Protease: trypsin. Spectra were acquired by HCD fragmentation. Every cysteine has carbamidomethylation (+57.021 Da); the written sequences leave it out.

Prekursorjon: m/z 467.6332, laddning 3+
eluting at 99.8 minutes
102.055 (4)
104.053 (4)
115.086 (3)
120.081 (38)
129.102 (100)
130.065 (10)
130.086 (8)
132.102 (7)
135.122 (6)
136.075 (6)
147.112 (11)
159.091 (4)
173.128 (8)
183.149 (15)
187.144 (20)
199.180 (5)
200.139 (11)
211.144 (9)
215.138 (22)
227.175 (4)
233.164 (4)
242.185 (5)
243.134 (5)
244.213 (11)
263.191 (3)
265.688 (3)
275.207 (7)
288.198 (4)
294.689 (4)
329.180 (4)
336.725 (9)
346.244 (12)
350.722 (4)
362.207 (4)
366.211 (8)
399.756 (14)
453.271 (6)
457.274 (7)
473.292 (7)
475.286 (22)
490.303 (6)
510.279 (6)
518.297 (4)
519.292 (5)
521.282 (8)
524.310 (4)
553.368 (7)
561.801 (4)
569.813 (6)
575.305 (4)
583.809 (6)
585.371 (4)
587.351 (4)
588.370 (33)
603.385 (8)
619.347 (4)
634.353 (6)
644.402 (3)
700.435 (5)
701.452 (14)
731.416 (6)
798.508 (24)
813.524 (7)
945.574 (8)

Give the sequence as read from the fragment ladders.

The neutral mass of the precursor (m/z 467.6332, 3+) is 1399.878 Da.

Here is the y series, read from the C-terminus and starting from water plus a proton (19.018):
y1 147.112: +128.094 = K
y2 275.207: +128.095 = K
y3 346.244: +71.037 = A
y4 475.286: +129.042 = E
y5 588.370: +113.084 = L/I
y6 701.452: +113.082 = L/I
y7 798.508: +97.056 = P
y8 945.574: +147.066 = F
Last y ion to MH+: 455.31 = unidentified residues

Take a proton (1.007) as the start and read the b series from the N-terminus:
b2 242.185: +241.178 = a gap consistent with K + L/I
b? 603.385: +361.200 = unidentified residues
b? 700.435: +97.050 = P
b? 813.524: +113.089 = L/I

Joining the ladders at b 242.185 and y 945.574: 214.13 = a gap consistent with L/I + T

These singly charged ions give only part of the sequence: [241.178][214.13]FPLLEAKK. L is written for L/I.

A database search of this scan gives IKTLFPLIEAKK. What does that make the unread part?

Gap 241.178 -> IK (241.179)
Gap 214.13 -> TL (214.132)
The whole peptide comes to 1399.880 Da, against 1399.878 measured.

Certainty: very strong, 99%
Assignments:
- imm. E, 102.06
- imm. F, 120.08
- y1-H2O, 129.10
- y1-NH3, 130.09
- y1, 147.11
- b2, 242.19
- y2, 275.21
- y5²⁺, 294.69
- EAK internal, 329.18
- y3, 346.24
- b6²⁺, 350.72
- TLF internal, 362.21
- y7²⁺, 399.76
- PLIE internal, 453.27
- y4-H2O, 457.27
- y8²⁺, 473.29
- y4, 475.29
- KTLF internal, 490.30
- PLIEA internal, 524.31
- b5-H2O, 585.37
- y5, 588.37
- b5, 603.39
- y11²⁺, 644.40
- b6, 700.44
- y6, 701.45
- y7, 798.51
- b7, 813.52
- y8, 945.57